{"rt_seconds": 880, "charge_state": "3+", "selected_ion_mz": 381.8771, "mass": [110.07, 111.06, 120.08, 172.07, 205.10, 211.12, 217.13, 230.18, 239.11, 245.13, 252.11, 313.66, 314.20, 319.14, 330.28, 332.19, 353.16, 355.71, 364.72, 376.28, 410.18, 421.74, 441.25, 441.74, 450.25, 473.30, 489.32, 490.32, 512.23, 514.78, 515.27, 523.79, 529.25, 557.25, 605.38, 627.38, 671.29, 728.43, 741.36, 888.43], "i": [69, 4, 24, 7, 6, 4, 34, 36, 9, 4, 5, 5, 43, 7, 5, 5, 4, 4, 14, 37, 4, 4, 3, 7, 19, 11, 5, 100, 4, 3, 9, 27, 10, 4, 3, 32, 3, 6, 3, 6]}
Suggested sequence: PFGNTHNK[+229.1629]
Estimated confidence: 90%
Competing matches: none found
Monoisotopic mass: 1142.6035 Da
Explained intensity: 84%
Bonds covered: 7 of 7
Measured neutral mass: 1142.609 Da
Assignments: 110.07 imm(H), 120.08 imm(F), 172.07 internal-GN, 205.10 internal-FG, 211.12 internal-TH-CO, 217.13 a2, 239.11 internal-TH, 245.13 b2, 252.11 internal-HN, 314.20 y3²⁺, 319.14 b6-NH3²⁺, 353.16 internal-NTH, 355.71 y4-H2O²⁺, 364.72 y4²⁺, 376.28 y1, 410.18 internal-GNTH, 421.74 y5²⁺, 441.25 y6-H2O²⁺, 441.74 y6-NH3²⁺, 450.25 y6²⁺, 473.30 y2-NH3, 490.32 y2, 514.78 y7-H2O²⁺, 515.27 y7-NH3²⁺, 523.79 y7²⁺, 627.38 y3, 728.43 y4

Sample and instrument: Taxon: Mus musculus. Sample details: strain: C57BL/6N; sex: male and female mixed in TMT set. The sample was digested using trypsin. Recorded with HCD fragmentation (instrument: Orbitrap Exploris 240).